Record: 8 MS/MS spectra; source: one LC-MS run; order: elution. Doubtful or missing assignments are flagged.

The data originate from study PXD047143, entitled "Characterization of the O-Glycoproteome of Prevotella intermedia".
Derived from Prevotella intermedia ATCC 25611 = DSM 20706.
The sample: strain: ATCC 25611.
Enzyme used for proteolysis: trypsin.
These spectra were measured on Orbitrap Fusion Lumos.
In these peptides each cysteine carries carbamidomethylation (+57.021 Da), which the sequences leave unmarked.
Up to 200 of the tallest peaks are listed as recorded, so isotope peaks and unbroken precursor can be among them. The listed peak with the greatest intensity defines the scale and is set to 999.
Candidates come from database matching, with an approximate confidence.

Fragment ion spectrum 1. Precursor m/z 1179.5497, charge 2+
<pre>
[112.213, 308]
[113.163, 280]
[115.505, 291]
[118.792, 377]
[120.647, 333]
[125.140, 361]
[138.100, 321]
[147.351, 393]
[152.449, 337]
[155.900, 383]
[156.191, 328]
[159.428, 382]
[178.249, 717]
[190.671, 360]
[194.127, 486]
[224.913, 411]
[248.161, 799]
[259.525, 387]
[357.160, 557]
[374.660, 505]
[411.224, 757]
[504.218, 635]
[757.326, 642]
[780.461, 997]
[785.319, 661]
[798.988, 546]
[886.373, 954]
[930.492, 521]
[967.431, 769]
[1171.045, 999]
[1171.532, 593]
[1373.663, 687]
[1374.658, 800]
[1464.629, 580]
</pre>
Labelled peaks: nothing assigned
Candidates, best first: no peptide assigned

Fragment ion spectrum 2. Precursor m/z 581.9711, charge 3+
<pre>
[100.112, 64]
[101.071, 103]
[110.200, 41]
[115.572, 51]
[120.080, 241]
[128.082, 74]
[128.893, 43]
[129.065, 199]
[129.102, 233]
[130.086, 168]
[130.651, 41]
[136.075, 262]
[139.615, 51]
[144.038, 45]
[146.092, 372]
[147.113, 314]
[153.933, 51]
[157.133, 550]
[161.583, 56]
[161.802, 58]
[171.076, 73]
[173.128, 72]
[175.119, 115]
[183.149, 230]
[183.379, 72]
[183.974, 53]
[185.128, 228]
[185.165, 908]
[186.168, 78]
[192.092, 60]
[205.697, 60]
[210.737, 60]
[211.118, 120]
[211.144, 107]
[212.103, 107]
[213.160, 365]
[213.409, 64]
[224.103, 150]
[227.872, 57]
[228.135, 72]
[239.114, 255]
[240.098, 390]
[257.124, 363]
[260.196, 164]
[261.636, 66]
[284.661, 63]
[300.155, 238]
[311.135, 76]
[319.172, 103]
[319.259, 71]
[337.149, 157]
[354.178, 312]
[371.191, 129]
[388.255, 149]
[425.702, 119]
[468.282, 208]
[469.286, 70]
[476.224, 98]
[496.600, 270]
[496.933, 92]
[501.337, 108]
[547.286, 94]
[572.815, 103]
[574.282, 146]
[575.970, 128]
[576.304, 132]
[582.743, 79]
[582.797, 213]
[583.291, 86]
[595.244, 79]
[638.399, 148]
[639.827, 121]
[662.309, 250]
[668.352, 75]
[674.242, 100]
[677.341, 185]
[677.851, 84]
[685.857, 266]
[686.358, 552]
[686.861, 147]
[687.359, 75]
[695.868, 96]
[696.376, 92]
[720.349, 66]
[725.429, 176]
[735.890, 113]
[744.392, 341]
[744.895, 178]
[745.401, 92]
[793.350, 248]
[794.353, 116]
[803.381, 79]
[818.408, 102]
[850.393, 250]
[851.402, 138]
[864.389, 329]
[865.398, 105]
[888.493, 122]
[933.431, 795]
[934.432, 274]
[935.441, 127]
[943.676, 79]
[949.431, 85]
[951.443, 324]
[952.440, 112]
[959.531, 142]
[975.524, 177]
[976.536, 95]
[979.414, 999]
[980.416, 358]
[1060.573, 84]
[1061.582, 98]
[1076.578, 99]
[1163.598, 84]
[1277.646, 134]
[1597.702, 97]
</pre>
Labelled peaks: nothing assigned
Candidates, best first: no peptide assigned

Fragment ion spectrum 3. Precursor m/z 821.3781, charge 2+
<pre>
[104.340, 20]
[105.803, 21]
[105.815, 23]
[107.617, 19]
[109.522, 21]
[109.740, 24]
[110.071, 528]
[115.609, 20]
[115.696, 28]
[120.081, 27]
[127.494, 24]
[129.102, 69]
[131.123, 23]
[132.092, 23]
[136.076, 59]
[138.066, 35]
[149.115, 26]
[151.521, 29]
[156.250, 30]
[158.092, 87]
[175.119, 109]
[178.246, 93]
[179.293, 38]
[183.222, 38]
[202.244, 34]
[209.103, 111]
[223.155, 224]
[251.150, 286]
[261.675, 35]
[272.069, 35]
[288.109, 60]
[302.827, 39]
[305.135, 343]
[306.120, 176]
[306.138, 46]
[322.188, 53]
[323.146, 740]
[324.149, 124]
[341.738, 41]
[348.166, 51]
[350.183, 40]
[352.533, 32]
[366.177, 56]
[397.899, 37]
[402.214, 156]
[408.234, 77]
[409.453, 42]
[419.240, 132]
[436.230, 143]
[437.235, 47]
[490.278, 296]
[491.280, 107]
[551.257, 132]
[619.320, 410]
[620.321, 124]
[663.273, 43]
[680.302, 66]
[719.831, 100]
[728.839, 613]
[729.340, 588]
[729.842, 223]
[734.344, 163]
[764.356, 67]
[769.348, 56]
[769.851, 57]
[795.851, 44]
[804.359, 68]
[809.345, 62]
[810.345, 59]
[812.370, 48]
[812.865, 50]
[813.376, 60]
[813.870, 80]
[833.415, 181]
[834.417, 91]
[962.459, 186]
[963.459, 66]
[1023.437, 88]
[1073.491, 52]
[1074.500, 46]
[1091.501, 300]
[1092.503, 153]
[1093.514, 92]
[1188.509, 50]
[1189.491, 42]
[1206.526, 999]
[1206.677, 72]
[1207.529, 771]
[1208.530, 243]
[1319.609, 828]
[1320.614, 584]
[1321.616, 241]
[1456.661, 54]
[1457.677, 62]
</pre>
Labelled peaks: 175.119 = y1 +R | 322.188 = y2 +F | 419.240 = y3 +P | 490.278 = y4 +A | 619.320 = y5 +E | 734.344 = y6 +D | 833.415 = y7 +V | 962.459 = y8 +E | 1091.501 = y9 +E | 323.146 = b3 +NAH | 402.214 = y3-17 | 1073.491 = y9-18 | 305.135 = b3-18 | 306.120 = b3-17 | 158.092 = a2 | 209.103 = AH internal | 110.071 = H immonium | 120.081 = F immonium | 306.138 = b3-18 isotope | 324.149 = b3 isotope | 491.280 = y4 isotope | 620.321 = y5 isotope | 834.417 = y7 isotope | 963.459 = y8 isotope | 1074.500 = y9-18 isotope | 1092.503 = y9 isotope | 1093.514 = y9 2nd isotope
Candidates, best first:
- NAHPEEEVDEAPFR as its M+2 isotope (highly likely)

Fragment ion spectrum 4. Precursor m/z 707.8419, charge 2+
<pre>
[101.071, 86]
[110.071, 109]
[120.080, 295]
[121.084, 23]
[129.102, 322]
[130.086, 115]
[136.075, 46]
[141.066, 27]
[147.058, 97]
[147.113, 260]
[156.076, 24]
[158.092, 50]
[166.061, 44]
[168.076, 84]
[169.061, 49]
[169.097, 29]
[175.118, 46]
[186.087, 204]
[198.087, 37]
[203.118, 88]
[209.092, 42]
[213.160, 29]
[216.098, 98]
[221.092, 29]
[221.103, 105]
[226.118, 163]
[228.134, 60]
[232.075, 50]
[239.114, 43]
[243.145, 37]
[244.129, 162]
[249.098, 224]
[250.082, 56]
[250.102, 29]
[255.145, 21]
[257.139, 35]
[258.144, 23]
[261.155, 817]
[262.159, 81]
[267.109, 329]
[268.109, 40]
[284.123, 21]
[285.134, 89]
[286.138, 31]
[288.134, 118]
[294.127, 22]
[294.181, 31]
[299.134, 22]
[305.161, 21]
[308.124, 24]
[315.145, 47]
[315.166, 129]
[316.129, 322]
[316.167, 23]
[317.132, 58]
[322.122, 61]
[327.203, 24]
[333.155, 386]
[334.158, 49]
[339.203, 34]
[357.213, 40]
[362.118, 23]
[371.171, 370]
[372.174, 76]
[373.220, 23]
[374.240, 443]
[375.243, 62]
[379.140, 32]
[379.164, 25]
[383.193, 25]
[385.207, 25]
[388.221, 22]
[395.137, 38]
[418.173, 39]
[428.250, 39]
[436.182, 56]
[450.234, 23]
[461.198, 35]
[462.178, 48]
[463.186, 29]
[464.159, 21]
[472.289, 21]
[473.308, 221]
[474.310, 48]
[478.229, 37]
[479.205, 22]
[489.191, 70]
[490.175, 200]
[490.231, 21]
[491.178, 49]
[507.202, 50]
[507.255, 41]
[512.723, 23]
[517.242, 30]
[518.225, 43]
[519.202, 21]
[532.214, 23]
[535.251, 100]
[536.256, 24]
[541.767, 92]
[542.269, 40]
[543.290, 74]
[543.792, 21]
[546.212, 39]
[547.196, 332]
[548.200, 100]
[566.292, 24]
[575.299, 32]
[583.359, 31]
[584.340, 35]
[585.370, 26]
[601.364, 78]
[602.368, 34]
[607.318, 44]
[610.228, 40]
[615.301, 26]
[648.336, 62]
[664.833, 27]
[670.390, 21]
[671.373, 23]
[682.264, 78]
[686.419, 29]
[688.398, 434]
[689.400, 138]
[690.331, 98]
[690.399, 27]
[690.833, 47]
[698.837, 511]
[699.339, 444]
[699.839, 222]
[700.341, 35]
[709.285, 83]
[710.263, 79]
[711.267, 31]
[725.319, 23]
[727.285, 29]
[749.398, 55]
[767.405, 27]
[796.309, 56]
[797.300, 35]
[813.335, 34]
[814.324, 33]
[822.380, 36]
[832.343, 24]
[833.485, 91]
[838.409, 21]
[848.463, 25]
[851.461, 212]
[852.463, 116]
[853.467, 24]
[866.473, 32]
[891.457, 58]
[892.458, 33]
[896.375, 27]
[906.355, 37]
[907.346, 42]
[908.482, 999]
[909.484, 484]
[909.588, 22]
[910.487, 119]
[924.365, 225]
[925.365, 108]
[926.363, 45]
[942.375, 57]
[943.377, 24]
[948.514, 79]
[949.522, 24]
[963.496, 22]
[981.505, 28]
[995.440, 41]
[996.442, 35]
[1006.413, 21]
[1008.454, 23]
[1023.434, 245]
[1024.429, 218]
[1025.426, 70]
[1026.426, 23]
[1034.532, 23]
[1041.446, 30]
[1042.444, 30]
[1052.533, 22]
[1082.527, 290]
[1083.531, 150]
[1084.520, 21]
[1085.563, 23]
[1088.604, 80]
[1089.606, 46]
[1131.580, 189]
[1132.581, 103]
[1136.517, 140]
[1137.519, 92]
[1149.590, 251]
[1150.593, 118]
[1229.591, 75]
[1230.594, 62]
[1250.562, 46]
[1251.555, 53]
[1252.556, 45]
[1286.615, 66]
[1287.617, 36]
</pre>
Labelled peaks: nothing assigned
Candidates, best first: no peptide assigned

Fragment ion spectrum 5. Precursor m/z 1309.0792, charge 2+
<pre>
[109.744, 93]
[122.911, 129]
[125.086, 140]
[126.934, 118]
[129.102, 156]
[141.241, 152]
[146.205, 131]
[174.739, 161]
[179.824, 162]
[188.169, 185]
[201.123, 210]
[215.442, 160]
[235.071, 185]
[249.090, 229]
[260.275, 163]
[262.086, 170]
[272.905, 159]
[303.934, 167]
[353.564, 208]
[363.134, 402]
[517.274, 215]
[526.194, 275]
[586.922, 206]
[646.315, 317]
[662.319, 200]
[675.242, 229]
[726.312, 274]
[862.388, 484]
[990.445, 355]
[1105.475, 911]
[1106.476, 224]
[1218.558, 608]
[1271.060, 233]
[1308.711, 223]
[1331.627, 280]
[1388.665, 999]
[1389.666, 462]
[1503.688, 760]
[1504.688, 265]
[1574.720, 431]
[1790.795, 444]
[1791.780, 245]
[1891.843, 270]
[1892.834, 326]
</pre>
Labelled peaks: 517.274 = y5 | 646.315 = y6 +E | 862.388 = y8 +SE | 990.445 = y9 +Q | 1105.475 = y10 +D | 1218.558 = y11 +I | 1331.627 = y12 +I | 1388.665 = y13 +G | 1503.688 = y14 +S(+27.99) | 1574.720 = y15 +A | 1790.795 = y17 +TD | 1891.843 = y18 +T | 201.123 = b2 +TV | 726.312 = b6 | 129.102 = y1-18 | 249.090 = TM(+15.99) internal | 262.086 = M(+15.99)N internal | 363.134 = TM(+15.99)N internal | 526.194 = TM(+15.99)NY internal | 1106.476 = y10 isotope | 1389.666 = y13 isotope | 1504.688 = y14 isotope | 1892.834 = y18 isotope
Candidates, best first:
- TVTM(+15.99)NYTTDAS(+27.99)GIIDQSEEQGNAK (highly likely)

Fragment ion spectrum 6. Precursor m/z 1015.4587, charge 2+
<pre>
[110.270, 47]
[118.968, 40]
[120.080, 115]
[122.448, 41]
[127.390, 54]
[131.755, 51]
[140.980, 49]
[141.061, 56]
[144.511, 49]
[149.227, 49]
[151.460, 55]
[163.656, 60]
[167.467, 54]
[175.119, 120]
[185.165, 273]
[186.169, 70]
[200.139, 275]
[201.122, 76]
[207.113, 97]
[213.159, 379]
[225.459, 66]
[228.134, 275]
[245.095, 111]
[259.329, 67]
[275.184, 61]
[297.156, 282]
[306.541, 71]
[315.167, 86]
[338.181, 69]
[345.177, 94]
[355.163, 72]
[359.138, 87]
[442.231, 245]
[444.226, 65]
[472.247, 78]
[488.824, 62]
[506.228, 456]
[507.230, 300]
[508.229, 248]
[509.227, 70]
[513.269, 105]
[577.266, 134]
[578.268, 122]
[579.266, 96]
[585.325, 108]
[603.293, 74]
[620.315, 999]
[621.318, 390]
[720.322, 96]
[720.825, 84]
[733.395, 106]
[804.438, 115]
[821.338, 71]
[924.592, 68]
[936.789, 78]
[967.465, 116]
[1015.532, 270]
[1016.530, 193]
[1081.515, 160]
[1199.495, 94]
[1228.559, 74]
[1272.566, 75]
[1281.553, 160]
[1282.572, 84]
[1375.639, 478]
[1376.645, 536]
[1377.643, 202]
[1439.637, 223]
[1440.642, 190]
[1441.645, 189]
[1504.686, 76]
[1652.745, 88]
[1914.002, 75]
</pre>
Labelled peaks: 175.119 = y1 +R | 338.181 = y2 +Y | 620.315 = y5 +PAN | 733.395 = y6 +L | 804.438 = y7 +A | 967.465 = y8 +M(+31.99) | 1081.515 = y9 +N | 1228.559 = y10 +M(+15.99) | 1439.637 = y12 +PN | 720.322 = y12^2 | 228.134 = b2 +NL | 315.167 = b3 +S | 506.228 = y4-17 | 603.293 = y5-17 | 1375.639 = y12-64 | 1504.686 = y13-64 | 297.156 = b3-18 | 444.226 = b4-18 | 200.139 = a2 | 201.122 = LS internal | 359.138 = PNM(+15.99) internal | 120.080 = F immonium | 507.230 = y4-17 isotope | 621.318 = y5 isotope | 720.825 = y12^2 isotope | 1376.645 = y12-64 isotope | 1377.643 = y12-64 2nd isotope | 1440.642 = y12 isotope | 1441.645 = y12 2nd isotope
Candidates, best first:
- NLSFEPNM(+15.99)NM(+31.99)ALPANYR (highly likely)

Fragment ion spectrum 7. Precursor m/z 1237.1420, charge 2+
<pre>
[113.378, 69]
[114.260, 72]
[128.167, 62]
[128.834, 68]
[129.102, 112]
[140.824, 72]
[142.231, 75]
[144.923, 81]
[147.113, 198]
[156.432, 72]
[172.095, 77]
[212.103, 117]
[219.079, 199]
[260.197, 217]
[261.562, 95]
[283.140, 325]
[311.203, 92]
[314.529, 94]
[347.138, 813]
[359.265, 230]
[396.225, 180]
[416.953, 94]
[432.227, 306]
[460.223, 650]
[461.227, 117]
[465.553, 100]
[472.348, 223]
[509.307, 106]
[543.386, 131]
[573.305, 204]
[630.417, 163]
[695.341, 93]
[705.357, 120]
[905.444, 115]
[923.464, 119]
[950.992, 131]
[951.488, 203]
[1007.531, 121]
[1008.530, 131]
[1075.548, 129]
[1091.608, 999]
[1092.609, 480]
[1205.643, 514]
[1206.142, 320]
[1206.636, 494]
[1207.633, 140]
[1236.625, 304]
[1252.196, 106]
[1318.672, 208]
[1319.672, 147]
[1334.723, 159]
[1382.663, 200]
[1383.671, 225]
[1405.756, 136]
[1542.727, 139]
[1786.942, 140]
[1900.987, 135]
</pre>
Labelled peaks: 147.113 = y1 +K | 260.197 = y2 +L | 359.265 = y3 +V | 472.348 = y4 +L | 543.386 = y5 +A | 630.417 = y6 +S | 1091.608 = y10 | 1334.723 = y12 +KD | 1405.756 = y13 +A | 1900.987 = y17 | 950.992 = y17^2 | 1007.531 = y18^2 +I | 219.079 = b2 +AM(+15.99) | 347.138 = b3 +Q | 460.223 = b4 +I | 573.305 = b5 +I | 1382.663 = b12 | 129.102 = y1-18 | 283.140 = b3-64 | 396.225 = b4-64 | 509.307 = b5-64 | 1075.548 = b10-64 | 1318.672 = b12-64 | 432.227 = a4 | 212.103 = PN internal | 461.227 = b4 isotope | 951.488 = y17^2 isotope | 1092.609 = y10 isotope | 1319.672 = b12-64 isotope | 1383.671 = b12 isotope
Candidates, best first:
- AM(+15.99)QIIDNH(+15.99)LAKDPNSYSALVLK (more likely than not)

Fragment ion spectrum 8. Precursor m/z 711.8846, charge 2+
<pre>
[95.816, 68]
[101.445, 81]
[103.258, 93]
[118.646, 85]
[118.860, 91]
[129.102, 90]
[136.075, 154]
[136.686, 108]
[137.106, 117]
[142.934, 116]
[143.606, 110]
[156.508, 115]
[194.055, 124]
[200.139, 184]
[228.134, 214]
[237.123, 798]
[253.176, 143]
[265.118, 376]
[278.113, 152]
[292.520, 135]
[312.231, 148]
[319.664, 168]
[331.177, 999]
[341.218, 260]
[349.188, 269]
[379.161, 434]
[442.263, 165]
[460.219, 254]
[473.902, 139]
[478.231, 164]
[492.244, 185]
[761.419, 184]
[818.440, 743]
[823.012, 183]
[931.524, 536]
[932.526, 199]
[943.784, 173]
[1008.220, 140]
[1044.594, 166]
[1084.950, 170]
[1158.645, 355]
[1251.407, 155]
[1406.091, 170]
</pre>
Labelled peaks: 349.188 = y2 +W(+15.99)K | 478.231 = y3 +E | 761.419 = y6 +GIL | 818.440 = y7 +G | 931.524 = y8 +L | 1158.645 = y10 +NL | 265.118 = b2 +TY | 379.161 = b3 +N | 492.244 = b4 +L | 129.102 = y1-18 | 331.177 = y2-18 | 460.219 = y3-18 | 237.123 = a2 | 200.139 = NL-28 internal | 228.134 = NL internal | 278.113 = YN internal | 341.218 = NLL internal | 136.075 = Y immonium | 932.526 = y8 isotope
Candidates, best first:
- TYNLLGGILEW(+15.99)K (more likely than not)